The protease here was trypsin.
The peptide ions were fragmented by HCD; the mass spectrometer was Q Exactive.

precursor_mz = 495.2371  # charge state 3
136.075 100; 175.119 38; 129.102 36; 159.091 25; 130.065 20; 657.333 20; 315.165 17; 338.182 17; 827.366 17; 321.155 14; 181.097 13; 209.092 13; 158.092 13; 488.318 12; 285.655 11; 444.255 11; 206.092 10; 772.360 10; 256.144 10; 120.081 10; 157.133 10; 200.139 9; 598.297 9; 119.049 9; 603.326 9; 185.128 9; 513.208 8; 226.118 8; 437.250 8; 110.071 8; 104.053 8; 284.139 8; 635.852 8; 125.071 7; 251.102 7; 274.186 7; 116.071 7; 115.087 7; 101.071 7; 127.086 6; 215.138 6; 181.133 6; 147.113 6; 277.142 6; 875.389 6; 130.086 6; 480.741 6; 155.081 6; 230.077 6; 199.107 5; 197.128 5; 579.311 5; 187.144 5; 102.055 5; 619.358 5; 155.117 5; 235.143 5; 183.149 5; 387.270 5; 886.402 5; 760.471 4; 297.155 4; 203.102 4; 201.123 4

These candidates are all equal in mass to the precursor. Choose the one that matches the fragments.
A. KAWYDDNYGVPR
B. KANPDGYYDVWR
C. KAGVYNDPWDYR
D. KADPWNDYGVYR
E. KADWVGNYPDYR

Which one? D, KADPWNDYGVYR. Matching the b and y ions to the spectrum gives 2 for A, 2 for B, 3 for C, 10 for D and 6 for E.

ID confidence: 99%
Marked peaks: 175.119: y1 +R, 338.182: y2 +Y, 437.250: y3 +V, 657.333: y5 +YG, 772.360: y6 +D, 886.402: y7 +N, 200.139: b2 +KA, 315.165: b3 +D, 598.297: b5 +PW, 827.366: b7 +ND, 158.092: y1-NH3, 321.155: y2-NH3, 297.155: b3-H2O, 230.077: int(ND), 256.144: int(PW-CO), 284.139: int(PW), 513.208: int(DPWN), 136.075: Imm-Y, 159.091: Imm-W